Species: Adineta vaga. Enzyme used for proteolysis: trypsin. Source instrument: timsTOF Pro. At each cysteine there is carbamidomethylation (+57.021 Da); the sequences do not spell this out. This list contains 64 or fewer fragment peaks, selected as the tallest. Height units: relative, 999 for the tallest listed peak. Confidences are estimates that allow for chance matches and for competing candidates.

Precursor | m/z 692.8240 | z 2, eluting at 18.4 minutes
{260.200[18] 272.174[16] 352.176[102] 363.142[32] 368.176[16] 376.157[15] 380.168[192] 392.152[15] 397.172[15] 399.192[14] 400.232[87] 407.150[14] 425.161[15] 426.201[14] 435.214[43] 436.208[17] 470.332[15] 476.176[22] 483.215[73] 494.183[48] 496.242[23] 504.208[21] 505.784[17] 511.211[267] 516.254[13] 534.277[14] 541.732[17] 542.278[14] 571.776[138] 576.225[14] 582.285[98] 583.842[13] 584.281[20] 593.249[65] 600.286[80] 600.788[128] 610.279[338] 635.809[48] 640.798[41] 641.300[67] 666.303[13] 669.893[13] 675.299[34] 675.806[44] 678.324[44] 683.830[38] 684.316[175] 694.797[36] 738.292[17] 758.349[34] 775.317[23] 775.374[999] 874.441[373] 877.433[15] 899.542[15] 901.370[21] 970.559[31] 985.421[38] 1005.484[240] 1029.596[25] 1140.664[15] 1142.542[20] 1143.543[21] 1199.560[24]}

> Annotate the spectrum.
{"272.174": "y2 +PR", "400.232": "y3 +Q", "678.324": "y5 +YD", "775.374": "y6 +P", "874.441": "y7 +V", "1005.484": "y8 +M", "1142.542": "y9 +H", "571.776": "y9++", "1199.560": "y10 +G", "600.286": "y10++", "635.809": "y11++ +A", "380.168": "b4", "511.211": "b5 +M", "610.279": "b6 +V", "985.421": "b9 +PYD", "758.349": "y6-NH3", "363.142": "b4-NH3", "494.183": "b5-NH3", "593.249": "b6-NH3", "352.176": "a4", "483.215": "a5", "582.285": "a6", "683.830": "precursor-H2O++", "684.316": "precursor-NH3++", "368.176": "HMV internal", "504.208": "PYDQ internal", "1143.543": "y9 13C"}

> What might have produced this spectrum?
NAGHMVPYDQPR (secure)

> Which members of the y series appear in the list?
y2, y3, y5, y6, y7, y8, y9, y10 and y11.

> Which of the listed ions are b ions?
b4, b5, b6 and b9.

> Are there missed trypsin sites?
Zero missed sites.